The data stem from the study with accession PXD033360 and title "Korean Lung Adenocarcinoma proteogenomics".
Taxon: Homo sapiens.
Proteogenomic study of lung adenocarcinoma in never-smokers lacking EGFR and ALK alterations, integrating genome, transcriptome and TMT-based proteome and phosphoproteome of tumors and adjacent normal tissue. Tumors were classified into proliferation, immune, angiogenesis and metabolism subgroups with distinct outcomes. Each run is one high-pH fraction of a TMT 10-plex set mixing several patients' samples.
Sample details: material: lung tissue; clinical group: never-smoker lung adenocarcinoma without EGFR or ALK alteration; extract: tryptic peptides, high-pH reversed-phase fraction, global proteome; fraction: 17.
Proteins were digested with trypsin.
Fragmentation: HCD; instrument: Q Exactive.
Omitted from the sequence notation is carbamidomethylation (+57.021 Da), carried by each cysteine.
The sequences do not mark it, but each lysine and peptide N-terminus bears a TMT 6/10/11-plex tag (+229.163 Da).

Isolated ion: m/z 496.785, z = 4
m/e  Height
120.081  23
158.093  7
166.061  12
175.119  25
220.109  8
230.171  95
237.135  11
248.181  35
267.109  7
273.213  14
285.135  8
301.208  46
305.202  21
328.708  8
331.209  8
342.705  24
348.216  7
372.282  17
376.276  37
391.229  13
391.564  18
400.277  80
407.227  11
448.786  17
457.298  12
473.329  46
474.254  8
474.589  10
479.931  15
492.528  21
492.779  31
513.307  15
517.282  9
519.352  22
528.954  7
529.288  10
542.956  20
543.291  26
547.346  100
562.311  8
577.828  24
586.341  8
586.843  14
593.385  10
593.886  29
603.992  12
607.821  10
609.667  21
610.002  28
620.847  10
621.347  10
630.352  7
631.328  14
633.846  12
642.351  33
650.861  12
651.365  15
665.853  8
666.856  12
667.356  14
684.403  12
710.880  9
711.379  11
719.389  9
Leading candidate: AVFHEEEQRRPK
Match probability: 0.99
Modifications: only the fixed ones
Chemical formula: C82[13C]8H144N24[15N]2O24
Calculated monoisotopic mass: 1983.1056 Da
Protein match: AP-3 complex subunit delta-1 (AP3D1, O14617)
Precursor neutral mass: 1983.111 Da
Peaks accounted for: 547.346: b3, 230.171: cleaved tag, 400.277: b2, 473.329: y2, 301.208: b1, 376.276: y1, 642.351: y8-NH3++, 492.779: p-NH3++++ isotope, 577.828: y7-NH3++, 342.705: b4++, 120.081: imm. F, 519.352: a3, 305.202: y5+++, 492.528: p-NH3++++, 391.564: y7+++ isotope, 372.282: a2, 448.786: y5-NH3++, 513.307: y6-NH3++, 479.931: y9+++, 651.365: y8++ isotope, 273.213: a1, 391.229: y7+++, 650.861: y8++, 684.403: b4, 457.298: y5++, 711.379: y9-NH3++ isotope, 407.227: b5++, 529.288: y10+++ isotope, 710.880: y9-NH3++, 719.389: y9++, 586.341: y7++, 285.135: internal FH, 528.954: y10+++, 267.109: internal HE, 348.216: y6+++